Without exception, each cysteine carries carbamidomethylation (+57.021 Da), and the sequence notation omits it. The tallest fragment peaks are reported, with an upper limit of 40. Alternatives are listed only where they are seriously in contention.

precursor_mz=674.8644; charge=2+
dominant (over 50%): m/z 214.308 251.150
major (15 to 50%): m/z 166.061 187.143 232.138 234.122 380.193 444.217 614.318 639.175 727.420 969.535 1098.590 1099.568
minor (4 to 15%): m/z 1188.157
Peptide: LHEELLAVPDGR, very high
Mods: none; Elemental formula: C59H97N17O19; Monoisotopic mass: 1347.7147 Da; Error: -0.3 ppm; Explained intensity: 59%; Bond coverage: 6 of 11; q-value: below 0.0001; Protein match: Uncharacterized protein Rv0036c (Rv0036c, P9WM91); Residues: 106-117; Species: Mycobacterium tuberculosis; Order taken from the database: L1-H2, E4-L5, A7-V8, P9-D10, G11-R12
Ions assigned:
mz,ion
251.150,b2
232.138,y2
1098.590,y10
444.217,y4
1099.568,b10-18
727.420,y7
969.535,y9
614.318,y6
380.193,b3

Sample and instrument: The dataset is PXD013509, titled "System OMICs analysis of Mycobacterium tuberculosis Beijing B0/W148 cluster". Material from Mycobacterium tuberculosis was analysed. Cells grown statically in Middlebrook 7H9 with OADC, bead-beating lysis, SDS/DTT, 1D SDS-PAGE, in-gel trypsin digestion (fractionated or total load), C18 cleanup; nano-LC C18 with Q Exactive HF, data-dependent top-25 HCD. The sample: material: cells; medium: Middlebrook 7H9 with OADC; extract: whole-cell lysate, in-gel trypsin digest. The digestion used trypsin.